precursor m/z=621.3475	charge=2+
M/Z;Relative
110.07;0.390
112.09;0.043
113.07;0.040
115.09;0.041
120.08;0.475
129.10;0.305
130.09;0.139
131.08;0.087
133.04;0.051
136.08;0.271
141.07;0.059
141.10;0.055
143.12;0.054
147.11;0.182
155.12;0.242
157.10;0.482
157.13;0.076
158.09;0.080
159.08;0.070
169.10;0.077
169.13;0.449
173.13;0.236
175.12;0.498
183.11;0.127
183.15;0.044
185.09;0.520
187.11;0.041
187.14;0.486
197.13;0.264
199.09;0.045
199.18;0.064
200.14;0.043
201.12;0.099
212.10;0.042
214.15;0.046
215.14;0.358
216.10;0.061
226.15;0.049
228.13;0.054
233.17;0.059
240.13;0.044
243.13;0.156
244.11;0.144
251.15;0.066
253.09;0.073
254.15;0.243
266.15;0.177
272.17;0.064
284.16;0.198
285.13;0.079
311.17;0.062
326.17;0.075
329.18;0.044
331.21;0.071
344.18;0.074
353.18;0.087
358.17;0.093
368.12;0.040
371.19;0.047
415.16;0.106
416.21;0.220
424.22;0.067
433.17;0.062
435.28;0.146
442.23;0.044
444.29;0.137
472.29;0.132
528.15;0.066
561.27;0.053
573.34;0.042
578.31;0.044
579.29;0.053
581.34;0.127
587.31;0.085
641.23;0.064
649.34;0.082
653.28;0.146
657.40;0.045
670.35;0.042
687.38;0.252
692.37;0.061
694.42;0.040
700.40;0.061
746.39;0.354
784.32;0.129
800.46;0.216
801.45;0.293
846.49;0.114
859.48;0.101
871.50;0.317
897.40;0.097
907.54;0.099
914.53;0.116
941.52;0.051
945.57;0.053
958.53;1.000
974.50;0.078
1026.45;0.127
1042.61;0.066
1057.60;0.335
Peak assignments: y1 +R (175.12) | y3 +GV (331.21) | y4 +L (444.29) | y6 +NE (687.38) | y7 +L (800.46) | y8 +A (871.50) | y9 +S (958.53) | y10 +V (1057.60) | b2 +SP (185.09) | b3 +V (284.16) | b4 +S (371.19) | b5 +A (442.23) | y1-NH3 (158.09) | y6-NH3 (670.35) | b3-H2O (266.15) | b4-H2O (353.18) | b5-H2O (424.22) | a2 (157.10) | imm R-NH3 (112.09)
Best candidate: SPVSALNELGVR
Match confidence: firm, 99%
Other possibilities: none in contention
Mods: none; Chemical formula: C53H92N16O18; Calculated monoisotopic mass: 1240.6776 Da; Error: +2.3 ppm; Explained intensity: 32%; Cleavages seen: 8 of 11; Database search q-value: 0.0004; Order not shown by the fragments: S1-P2, N7-E8, G10-V11

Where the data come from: Species in the dataset: Spodoptera frugiperda and Trichoplusia ni. Sample conditions: strain: Sf21; material: cells; extract: tryptic peptides, high pH reversed-phase prefractionated; method: MaxQuant Andromeda peak list, HCD FTMS. enzyme=trypsin. The software merged each recognised isotope cluster into one peak at charge 1.